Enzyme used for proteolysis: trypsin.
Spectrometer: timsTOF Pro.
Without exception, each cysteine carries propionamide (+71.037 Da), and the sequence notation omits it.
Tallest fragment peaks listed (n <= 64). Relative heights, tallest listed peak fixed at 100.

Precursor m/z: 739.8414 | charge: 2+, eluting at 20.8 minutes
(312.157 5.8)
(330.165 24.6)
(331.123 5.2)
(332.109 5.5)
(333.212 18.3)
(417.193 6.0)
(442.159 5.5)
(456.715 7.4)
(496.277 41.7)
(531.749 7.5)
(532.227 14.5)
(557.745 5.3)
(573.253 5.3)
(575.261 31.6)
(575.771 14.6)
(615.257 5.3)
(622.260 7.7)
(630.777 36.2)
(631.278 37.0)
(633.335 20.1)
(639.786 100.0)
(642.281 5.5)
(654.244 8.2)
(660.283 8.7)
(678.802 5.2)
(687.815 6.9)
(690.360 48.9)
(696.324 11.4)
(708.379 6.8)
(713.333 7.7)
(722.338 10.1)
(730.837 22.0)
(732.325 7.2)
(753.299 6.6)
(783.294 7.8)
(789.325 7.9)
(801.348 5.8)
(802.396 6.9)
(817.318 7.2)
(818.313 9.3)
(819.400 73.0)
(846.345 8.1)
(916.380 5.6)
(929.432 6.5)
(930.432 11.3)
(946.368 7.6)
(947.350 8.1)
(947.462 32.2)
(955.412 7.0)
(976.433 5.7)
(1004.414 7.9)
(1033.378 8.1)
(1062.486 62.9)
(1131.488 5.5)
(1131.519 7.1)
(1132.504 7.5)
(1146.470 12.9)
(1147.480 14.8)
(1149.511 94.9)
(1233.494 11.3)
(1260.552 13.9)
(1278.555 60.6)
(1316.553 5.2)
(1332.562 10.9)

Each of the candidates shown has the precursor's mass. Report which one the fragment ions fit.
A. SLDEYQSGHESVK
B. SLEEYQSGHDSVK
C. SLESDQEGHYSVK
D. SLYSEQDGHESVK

The answer is C, SLESDQEGHYSVK. Matched b and y fragment ions: 7 for A, 11 for B, 22 for C and 7 for D.

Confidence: secure
Fragment assignments: y11++ 639.786, y10+ 1149.511, y7+ 819.400, y9+ 1062.486, y11+ 1278.555, y6+ 690.360, y4+ 496.277, y11-NH3++ 631.278, y11-H2O++ 630.777, y8+ 947.462, y10++ 575.261, b3+ 330.165, parent-H2O++ 730.837, y5+ 633.335, y3+ 333.212, b10+ iso1 1147.480, b5+ 532.227, y11-H2O+ 1260.552, b10+ 1146.470, y12++ 696.324, y8-NH3+ 930.432, b11+ 1233.494, b12+ 1332.562, b6+ 660.283, b8+ 846.345, b7+ 789.325, y9++ 531.749, y10-NH3+ 1132.504, y10-H2O+ 1131.519, y12-NH3++ 687.815, y8-H2O+ 929.432, b4+ 417.193, b3-H2O+ 312.157, ESD internal 332.109, b6-H2O+ 642.281, SDQ internal 331.123